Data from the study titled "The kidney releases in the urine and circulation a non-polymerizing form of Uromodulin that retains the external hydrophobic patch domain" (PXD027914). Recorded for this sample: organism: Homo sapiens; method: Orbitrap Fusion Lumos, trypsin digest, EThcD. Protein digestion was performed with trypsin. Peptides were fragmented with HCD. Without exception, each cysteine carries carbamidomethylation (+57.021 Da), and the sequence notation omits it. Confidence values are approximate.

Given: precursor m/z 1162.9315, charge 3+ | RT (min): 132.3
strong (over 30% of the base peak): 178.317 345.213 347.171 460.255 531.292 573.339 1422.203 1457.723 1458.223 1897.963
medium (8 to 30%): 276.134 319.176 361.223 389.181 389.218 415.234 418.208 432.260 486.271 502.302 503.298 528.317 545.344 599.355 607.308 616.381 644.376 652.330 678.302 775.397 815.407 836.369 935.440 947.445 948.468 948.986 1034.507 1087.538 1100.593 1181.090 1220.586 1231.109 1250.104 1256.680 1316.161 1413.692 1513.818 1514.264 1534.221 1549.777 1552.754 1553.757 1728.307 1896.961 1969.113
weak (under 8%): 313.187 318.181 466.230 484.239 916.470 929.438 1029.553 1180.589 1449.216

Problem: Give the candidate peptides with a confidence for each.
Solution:
1. AGFIALAPDGLTSVGGYPGNDEKGVALQQTVDPTK	high

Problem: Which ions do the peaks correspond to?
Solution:
y28²⁺	1422.20
y29²⁺+i	1458.22
b5	460.26
y3	345.21
y18+i	1897.96
b6	573.34
y29²⁺	1457.72
b4	389.22
y18	1896.96
b3	276.13
b7	644.38
y18²⁺	948.99
y24²⁺	1231.11
y28-NH3²⁺	1413.69
a5	432.26
a6	545.34
y14	1513.82
y10	1100.59
a4	361.22
a7	616.38
y26²⁺	1316.16
y23²⁺+i	1181.09
b31²⁺	1514.26
y12	1256.68
y21²⁺	1087.54
y31²⁺	1549.78
y29-NH3²⁺	1449.22
y23²⁺	1180.59
int(GFI)	318.18
int(ALQ)	313.19
y9	1029.55
int(PDGLT)	484.24
y8	916.47

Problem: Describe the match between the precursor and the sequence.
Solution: Calculated m/z: 1162.9299; error: +1.4 ppm.

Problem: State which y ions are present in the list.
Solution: y3, y8, y9, y10, y12, y14, y18, y21, y23, y24, y26, y28, y29 and y31.

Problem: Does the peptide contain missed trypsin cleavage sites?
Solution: 1 altogether: after K23.

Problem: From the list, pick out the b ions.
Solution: b3, b4, b5, b6, b7 and b31.